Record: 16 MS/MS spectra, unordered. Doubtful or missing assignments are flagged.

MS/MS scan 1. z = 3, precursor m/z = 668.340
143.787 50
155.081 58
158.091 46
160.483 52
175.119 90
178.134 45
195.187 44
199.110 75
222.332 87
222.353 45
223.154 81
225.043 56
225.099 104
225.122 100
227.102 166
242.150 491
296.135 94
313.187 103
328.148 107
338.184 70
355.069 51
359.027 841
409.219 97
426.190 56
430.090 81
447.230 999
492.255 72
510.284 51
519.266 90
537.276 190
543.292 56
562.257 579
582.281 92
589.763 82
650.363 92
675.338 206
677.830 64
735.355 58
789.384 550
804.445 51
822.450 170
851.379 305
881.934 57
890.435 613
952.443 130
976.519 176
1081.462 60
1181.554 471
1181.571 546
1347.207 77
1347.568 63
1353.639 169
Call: LQASHITAPGHTNLN[+0.9840]SQGR
Estimated confidence: 98%
Modifications: deamidation on N15
Monoisotopic mass: 2001.9980 Da
Explained intensity: 63%
Stretches of unproven order: L1-Q2, S4-H5, T7-A8, P9-G10, S16-G18
Peak labels:
mz,ion
155.081,int(PG)
158.091,y1-NH3
175.119,y1
225.099,int(SH)
225.122,b2-NH3
242.150,b2
296.135,int(ASH)
313.187,b3
338.184,int(SHI)
409.219,int(ASHI)
447.230,y4
519.266,b5-H2O
537.276,b5
562.257,y5
582.281,y11-H2O^2
650.363,b6
675.338,y6
789.384,y7
804.445,b8-H2O
822.450,b8
890.435,y8
976.519,b10
1181.571,y11
1353.639,y13

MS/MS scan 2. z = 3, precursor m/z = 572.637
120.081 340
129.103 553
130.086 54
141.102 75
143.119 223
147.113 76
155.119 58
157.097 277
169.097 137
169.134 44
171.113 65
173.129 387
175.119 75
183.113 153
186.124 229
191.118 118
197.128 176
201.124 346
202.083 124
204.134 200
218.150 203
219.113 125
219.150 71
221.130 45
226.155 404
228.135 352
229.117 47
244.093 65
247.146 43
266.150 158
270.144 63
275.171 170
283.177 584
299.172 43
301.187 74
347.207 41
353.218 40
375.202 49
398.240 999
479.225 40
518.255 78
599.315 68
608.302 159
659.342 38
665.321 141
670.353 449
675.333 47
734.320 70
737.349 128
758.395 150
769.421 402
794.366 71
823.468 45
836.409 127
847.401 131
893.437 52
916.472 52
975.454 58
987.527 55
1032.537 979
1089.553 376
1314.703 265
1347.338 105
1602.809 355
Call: LSSNPKPVVEFNE[+57.0215]AK
Estimated confidence: 60%
Other possibilities: LSSNPKPVVE[+57.0215]FNEAK (confidence 5%)
The doubt is over which residue is modified.
Peak labels (best match):
mz,ion
120.081,immonium F
129.103,y1-H2O
130.086,y1-NH3
147.113,y1
173.129,a2
183.113,b2-H2O
201.124,b2
218.150,y2
270.144,b3-H2O
518.255,y4
665.321,y5
758.395,y13^2
794.366,y6
823.468,b8
893.437,y7
1089.553,y9
1314.703,y11
1602.809,y14

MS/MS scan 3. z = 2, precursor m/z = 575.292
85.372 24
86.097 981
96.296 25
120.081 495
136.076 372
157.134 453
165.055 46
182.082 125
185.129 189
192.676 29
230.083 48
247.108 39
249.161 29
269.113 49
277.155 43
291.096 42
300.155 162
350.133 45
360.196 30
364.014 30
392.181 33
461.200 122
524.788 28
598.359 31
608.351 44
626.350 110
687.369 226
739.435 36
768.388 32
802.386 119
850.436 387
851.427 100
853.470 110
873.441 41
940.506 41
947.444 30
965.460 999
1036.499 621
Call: unknown

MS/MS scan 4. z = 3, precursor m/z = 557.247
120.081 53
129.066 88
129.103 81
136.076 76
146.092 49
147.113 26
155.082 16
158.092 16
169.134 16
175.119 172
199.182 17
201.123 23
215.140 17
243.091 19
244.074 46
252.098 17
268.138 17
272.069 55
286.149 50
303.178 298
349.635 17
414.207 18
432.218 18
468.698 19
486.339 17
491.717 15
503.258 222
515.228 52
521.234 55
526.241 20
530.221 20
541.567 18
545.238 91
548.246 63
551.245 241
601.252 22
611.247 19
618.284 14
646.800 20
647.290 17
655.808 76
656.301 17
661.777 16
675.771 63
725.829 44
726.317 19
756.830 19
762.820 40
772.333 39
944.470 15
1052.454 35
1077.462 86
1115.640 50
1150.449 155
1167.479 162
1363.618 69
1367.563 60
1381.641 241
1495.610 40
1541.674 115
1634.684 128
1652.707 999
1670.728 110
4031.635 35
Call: unassigned

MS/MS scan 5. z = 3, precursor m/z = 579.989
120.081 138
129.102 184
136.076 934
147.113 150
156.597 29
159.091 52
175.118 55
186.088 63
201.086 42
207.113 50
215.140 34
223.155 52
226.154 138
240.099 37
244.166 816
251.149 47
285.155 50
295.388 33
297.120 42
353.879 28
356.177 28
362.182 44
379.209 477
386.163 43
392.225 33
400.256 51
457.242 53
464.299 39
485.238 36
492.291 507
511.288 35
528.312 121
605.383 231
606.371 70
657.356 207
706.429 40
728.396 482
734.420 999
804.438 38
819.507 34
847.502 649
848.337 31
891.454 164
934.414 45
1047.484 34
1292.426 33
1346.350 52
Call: [+57.0215]-ALHIIELYAEQGVPK
Estimated confidence: 60%
Other possibilities: ALH[+57.0215]IIELYAEQGVPK (confidence 10%)
The doubt is over which residue is modified.
Peak labels (best match):
mz,ion
129.102,y1-H2O
136.076,immonium Y
147.113,y1
186.088,int(QG)
201.086,int(AE)
223.155,int(LH-CO)
226.154,y2-H2O
244.166,y2
251.149,int(LH)
285.155,int(QGV)
379.209,b3
400.256,y4
464.299,a4
492.291,b4
511.288,y5-NH3
528.312,y5
605.383,b5
657.356,y6
706.429,a6
728.396,y7
734.420,b6
819.507,a7
847.502,b7
891.454,y8

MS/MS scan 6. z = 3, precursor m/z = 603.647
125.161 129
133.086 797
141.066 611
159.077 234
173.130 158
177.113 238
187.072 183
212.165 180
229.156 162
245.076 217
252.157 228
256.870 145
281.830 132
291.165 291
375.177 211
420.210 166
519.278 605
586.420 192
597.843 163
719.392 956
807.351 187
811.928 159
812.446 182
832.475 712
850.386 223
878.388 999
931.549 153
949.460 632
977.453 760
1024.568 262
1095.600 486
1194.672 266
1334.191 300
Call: no confident match

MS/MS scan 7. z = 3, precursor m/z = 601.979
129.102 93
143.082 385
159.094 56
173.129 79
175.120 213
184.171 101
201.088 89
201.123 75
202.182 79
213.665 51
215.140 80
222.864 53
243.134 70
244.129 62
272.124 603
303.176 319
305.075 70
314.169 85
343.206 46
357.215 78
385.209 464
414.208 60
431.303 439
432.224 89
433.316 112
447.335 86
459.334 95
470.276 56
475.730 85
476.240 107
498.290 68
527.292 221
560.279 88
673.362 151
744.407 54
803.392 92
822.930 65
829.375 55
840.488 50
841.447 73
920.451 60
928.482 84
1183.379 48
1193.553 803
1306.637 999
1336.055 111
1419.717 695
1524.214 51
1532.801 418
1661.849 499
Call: AAELILGADSPALQEQR with a sodium ion in place of a proton (+21.982 Da) (unlocalised)
Estimated confidence: 90%
Peak labels:
mz,ion
143.082,b2
175.120,y1
201.088,int(AE)
215.140,int(EL-CO)
243.134,int(EL)
244.129,a3
272.124,b3
303.176,y2
314.169,int(AEL)
357.215,a4
385.209,b4
414.208,y3-H2O
432.224,y3
498.290,b5
560.279,y4
673.362,y5
744.407,y6
841.447,y7
928.482,y8
1193.553,y11
1306.637,y12
1419.717,y13
1532.801,y14
1661.849,y15

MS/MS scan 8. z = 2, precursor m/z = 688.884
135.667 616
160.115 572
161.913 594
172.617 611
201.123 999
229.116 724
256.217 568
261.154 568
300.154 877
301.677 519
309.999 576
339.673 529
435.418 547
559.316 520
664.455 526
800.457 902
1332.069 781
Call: DIAYLAGLGLAGNK via the M+1 peak
Estimated confidence: 90%
Modifications: none
Monoisotopic mass: 1374.7507 Da
Explained intensity: 42%
Stretches of unproven order: D1-I2, Y4-L5, A6-L8, G9-G12, N13-K14
Peak labels:
mz,ion
201.123,a2
229.116,b2
261.154,y2
300.154,b3
559.316,y6
800.457,y9

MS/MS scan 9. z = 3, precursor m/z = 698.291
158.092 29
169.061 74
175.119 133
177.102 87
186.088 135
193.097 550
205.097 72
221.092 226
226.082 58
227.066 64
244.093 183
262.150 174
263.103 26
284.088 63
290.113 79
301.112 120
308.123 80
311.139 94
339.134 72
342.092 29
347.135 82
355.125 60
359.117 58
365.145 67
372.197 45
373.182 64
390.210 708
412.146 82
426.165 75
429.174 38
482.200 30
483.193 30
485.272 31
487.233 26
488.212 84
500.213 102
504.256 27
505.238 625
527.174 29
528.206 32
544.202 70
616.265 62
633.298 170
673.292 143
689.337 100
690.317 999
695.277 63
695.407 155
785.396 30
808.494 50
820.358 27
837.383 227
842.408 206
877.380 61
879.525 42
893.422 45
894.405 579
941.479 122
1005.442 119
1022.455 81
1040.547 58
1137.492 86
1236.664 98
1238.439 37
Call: GYSGYGQDQDQGFGQN[+0.9840]QSR
Estimated confidence: 99%
Modifications: deamidation on N16
Monoisotopic mass: 2091.8518 Da
Explained intensity: 77%
Stretches of unproven order: G1-Y2, G6-Q9
Peak labels:
mz,ion
158.092,y1-NH3
175.119,y1
177.102,int(GF-CO)
186.088,int(GQ)
193.097,a2
205.097,int(GF)
221.092,b2
244.093,int(QD)
262.150,y2
290.113,b3-H2O
301.112,int(GQD)
308.123,b3
347.135,b4-H2O
359.117,int(DQD)
365.145,b4
372.197,y3-H2O
373.182,y3-NH3
390.210,y3
429.174,int(GQDQ)
488.212,y4-NH3
500.213,a5
505.238,y4
528.206,b5
616.265,y5-NH3
633.298,y5
673.292,y6-NH3
690.317,y6
695.277,b7-H2O
820.358,y7-NH3
837.383,y7
877.380,y8-NH3
894.405,y8
1005.442,y9-NH3
1022.455,y9
1137.492,y10

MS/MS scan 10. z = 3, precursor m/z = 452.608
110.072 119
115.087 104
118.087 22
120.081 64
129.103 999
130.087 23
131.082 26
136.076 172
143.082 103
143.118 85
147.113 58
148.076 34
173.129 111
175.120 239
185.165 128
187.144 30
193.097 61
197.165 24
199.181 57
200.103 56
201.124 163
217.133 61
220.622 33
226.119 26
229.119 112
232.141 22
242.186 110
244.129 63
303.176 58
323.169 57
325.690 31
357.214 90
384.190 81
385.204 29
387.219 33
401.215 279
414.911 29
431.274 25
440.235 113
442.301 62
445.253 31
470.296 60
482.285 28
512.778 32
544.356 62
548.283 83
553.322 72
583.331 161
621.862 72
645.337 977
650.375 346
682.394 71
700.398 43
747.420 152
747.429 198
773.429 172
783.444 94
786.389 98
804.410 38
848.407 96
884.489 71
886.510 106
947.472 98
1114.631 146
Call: LSRLLKQD[+57.0215]GLR
Estimated confidence: 65%
Peak labels:
mz,ion
173.129,a2
175.120,y1
201.124,b2
323.169,y5^2
387.219,y6^2
621.862,y10^2
645.337,y5
773.429,y6
886.510,y7

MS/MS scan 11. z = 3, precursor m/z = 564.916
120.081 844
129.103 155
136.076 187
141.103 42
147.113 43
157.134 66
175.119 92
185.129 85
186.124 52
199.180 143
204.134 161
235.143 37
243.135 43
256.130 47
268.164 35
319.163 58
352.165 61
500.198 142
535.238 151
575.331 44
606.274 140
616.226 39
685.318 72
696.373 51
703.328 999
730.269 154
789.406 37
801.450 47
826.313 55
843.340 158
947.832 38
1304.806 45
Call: N[+0.9840]GAADADNLFPASEDGK
Estimated confidence: 90%
Modifications: deamidation on N1
Monoisotopic mass: 1691.7275 Da
Explained intensity: 77%
Stretches of unproven order: N1-D7, S13-E14
Peak labels:
mz,ion
120.081,immonium F
129.103,y1-H2O
147.113,y1
186.124,y2-H2O
204.134,y2
256.130,int(PAS)
319.163,y3
352.165,y7^2
500.198,int(PASED)
535.238,y5
606.274,y6
616.226,b7
685.318,y7-H2O
703.328,y7
730.269,b8
826.313,b9-NH3
843.340,b9

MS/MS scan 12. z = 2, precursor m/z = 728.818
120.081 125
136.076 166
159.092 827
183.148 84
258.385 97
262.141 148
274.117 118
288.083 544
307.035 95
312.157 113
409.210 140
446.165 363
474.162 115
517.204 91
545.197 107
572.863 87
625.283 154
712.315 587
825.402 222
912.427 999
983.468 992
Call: N[+0.9840]GDWASISSEFDK
Estimated confidence: 98%
Modifications: deamidation on N1
Monoisotopic mass: 1455.6154 Da
Explained intensity: 88%
From protein: Eukaryotic translation initiation factor 3 subunit C (NIP1, A0A366PA69)
Stretches of unproven order: N1-D3, S9-E10, D12-K13
Peak labels:
mz,ion
120.081,immonium F
159.092,immonium W
262.141,y2
288.083,b3
409.210,y3
446.165,a4
474.162,b4
517.204,a5
545.197,b5
625.283,y5
712.315,y6
825.402,y7
912.427,y8
983.468,y9

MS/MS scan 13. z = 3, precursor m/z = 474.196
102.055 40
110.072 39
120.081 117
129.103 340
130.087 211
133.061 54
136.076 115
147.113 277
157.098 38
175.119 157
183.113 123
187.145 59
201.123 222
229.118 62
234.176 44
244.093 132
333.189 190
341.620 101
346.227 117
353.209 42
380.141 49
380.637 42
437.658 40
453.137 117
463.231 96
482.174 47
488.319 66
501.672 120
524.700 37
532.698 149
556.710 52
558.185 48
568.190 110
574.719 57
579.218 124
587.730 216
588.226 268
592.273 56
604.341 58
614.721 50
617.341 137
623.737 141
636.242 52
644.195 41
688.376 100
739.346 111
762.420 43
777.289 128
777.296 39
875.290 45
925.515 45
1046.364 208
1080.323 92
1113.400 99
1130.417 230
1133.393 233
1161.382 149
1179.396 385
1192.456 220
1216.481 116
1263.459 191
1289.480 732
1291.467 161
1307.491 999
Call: IDQTADFEC[+57.0215]GVK with a calcium ion in place of two protons (+37.947 Da); the site is not settled
Estimated confidence: 90%
Peak labels:
mz,ion
102.055,immonium E
120.081,immonium F
129.103,y1-H2O
130.087,y1-NH3
147.113,y1
157.098,int(GV)
201.123,a2
229.118,b2
244.093,int(DQ)
437.658,y7-H2O^2
463.231,y4
482.174,y8^2
532.698,y9^2
587.730,y10-H2O^2
588.226,y10-NH3^2
592.273,y5
739.346,y6
875.290,y7-NH3
1192.456,y10
1289.480,y11-H2O
1307.491,y11

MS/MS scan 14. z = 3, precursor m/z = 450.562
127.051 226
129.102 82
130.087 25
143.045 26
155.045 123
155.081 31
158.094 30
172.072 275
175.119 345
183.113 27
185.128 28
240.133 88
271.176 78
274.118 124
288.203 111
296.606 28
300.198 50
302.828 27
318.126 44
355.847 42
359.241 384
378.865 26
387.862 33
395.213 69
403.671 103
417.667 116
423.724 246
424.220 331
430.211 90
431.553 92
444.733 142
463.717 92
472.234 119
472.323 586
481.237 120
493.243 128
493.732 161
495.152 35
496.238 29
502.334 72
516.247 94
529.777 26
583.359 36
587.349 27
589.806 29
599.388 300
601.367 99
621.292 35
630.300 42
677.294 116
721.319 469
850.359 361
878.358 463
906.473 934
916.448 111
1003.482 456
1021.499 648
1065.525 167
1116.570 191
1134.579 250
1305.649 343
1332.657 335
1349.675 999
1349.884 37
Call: GNIDTPLELAIR with a calcium ion in place of two protons (+37.947 Da) (unlocalised)
Estimated confidence: 90%
From protein: Phosphoketolase (BJF96_g5862, A0A2J8DGH6)
Peak labels:
mz,ion
155.045,b2-NH3
158.094,y1-NH3
172.072,b2
175.119,y1
271.176,y2-NH3
288.203,y2
355.847,y9^3
359.241,y3
431.553,y11^3
472.323,y4
583.359,y5-H2O
589.806,y10^2
601.367,y5
850.359,a8
878.358,b8
1065.525,y9
1349.675,precursor

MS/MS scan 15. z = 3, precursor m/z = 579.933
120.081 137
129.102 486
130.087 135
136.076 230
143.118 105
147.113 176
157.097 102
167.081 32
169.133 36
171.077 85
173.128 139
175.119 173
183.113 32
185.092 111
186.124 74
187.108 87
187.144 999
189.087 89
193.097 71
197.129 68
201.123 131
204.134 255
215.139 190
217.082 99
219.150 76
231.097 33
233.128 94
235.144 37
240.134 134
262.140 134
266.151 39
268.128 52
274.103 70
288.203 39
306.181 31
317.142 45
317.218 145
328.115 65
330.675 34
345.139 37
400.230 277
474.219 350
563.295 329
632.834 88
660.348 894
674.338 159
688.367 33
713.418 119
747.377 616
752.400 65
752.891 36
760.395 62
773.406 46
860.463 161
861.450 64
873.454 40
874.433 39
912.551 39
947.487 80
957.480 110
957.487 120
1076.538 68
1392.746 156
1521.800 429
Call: TN[+0.9840]GASTEESISPYGPAR
Estimated confidence: 98%
Modifications: deamidation on N2
Monoisotopic mass: 1736.7853 Da
Explained intensity: 34%
From protein: Phosphoketolase (BJF96_g5862, A0A2J8DGH6)
Stretches of unproven order: T1-N2, S5-E7, G14-A16
Peak labels:
mz,ion
136.076,immonium Y
175.119,y1
189.087,a2
217.082,b2
274.103,b3
328.115,b4-NH3
330.675,y6^2
345.139,b4
400.230,y4
563.295,y5
660.348,y6
747.377,y7
860.463,y8
947.487,y9
1076.538,y10

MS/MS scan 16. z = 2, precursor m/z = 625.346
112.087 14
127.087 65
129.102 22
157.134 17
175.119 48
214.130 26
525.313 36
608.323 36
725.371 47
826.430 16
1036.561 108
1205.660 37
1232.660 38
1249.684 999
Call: [+57.0215]-RPITPPPC[+57.0215]VR
Estimated confidence: 40%
Peak labels:
mz,ion
112.087,immonium R-NH3
175.119,y1
214.130,b1
525.313,b4
725.371,y6
826.430,y7
1036.561,y9
1249.684,precursor

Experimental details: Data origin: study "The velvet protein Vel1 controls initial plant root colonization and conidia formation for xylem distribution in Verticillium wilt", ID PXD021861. This one is from Verticillium dahliae JR2. Peptides were generated by digestion with trypsin. Instrument = Q Exactive HF. Note that fragments of known charge are reported as if singly charged.